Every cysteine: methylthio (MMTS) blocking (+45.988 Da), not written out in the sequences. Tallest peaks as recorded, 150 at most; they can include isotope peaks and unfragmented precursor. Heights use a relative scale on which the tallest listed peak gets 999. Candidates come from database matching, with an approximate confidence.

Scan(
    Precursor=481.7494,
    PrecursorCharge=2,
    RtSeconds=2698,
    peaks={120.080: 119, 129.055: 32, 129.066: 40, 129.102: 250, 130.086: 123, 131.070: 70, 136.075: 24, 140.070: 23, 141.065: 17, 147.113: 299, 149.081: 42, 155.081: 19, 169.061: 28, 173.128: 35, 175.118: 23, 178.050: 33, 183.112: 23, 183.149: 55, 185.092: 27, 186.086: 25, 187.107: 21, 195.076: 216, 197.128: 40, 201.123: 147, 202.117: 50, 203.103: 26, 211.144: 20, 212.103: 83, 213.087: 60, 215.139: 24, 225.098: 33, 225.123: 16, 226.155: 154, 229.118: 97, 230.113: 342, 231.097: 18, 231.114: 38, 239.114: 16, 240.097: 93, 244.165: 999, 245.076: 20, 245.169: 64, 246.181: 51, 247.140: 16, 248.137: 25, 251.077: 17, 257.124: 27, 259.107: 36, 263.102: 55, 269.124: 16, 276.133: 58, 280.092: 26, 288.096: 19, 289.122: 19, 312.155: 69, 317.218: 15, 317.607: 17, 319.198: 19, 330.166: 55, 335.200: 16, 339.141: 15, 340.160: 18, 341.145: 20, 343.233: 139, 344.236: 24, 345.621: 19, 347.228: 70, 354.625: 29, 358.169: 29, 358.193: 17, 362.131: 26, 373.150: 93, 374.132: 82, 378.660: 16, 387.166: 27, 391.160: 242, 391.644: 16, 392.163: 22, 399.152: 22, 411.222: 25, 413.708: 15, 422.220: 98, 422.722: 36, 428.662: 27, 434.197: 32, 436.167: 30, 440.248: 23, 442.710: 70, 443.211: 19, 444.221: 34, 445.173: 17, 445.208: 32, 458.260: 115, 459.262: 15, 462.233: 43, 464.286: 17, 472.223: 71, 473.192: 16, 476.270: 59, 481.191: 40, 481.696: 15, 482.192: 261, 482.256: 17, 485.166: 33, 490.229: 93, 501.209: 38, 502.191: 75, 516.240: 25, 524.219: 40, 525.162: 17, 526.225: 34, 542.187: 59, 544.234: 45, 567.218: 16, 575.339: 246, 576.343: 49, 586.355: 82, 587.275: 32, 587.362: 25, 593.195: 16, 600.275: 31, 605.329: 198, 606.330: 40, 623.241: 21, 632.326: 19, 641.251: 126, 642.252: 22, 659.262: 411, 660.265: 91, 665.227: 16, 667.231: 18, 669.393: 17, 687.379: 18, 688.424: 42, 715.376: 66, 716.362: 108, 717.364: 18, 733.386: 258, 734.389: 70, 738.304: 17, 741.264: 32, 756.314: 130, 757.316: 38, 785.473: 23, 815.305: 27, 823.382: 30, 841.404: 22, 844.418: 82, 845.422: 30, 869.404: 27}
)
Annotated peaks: 147.113 is y(1); 244.165 is y(2); 343.233 is y(3); 458.260 is y(4); 605.329 is y(5); 733.386 is y(6); 230.113 is b(2); 358.169 is b(3); 129.102 is y(1)-H2O; 130.086 is y(1)-NH3; 226.155 is y(2)-H2O; 440.248 is y(4)-H2O; 715.376 is y(6)-H2O; 716.362 is y(6)-NH3; 358.193 is y(6)-H2O++; 844.418 is y(7)-NH3; 422.220 is y(7)-H2O++; 212.103 is b(2)-H2O; 213.087 is b(2)-NH3; 340.160 is b(3)-H2O; 341.145 is b(3)-NH3; 202.117 is a(2); 312.155 is internal DVP; 391.160 is internal QFD; 490.229 is internal QFDV; 120.080 is F immonium; 231.114 is b(2) isotope; 245.169 is y(2) isotope; 344.236 is y(3) isotope; 392.163 is internal QFD isotope; 422.722 is y(7)-H2O++ isotope; 459.262 is y(4) isotope; 606.330 is y(5) isotope; 717.364 is y(6)-NH3 isotope; 734.389 is y(6) isotope; 845.422 is y(7)-NH3 isotope
Candidates: {"TQQFDVPK": 0.99}
PTMs: none
Elemental formula: C43H67N11O14
Calculated monoisotopic mass: 961.4869 Da
Cleavages seen: 6 of 7
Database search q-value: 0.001
Likely co-fragmented peptide: EREEDPIVETVK [z=3] - 246.181 is y(2); 347.228 is y(3); 476.270 is y(4); 544.234 is b(4); 575.339 is y(5); 659.262 is b(5); 688.424 is y(6); 756.314 is b(6); 785.473 is y(7); 869.404 is b(7)

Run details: Source organism: Marchantia polymorpha. Proteins were subjected to digestion with trypsin. Recorded with HCD fragmentation (instrument: Orbitrap Exploris 480).